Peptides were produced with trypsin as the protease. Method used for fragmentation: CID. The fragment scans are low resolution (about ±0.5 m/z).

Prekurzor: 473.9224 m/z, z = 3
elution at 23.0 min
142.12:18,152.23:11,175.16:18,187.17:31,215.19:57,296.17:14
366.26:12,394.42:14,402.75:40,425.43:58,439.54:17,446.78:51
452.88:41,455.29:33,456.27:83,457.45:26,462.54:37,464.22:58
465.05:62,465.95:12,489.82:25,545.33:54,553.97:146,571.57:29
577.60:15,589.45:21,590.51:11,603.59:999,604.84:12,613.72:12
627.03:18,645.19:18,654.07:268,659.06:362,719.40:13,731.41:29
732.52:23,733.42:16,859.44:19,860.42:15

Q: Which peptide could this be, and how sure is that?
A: LTVQEGGM(ox)KELAK
Match confidence: very strong, 99%

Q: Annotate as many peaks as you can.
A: 187.17: a2; 215.19: b2; 402.75: y11 3+; 489.82: y9 2+; 553.97: y10 2+; 603.59: y11 2+; 654.07: y12 2+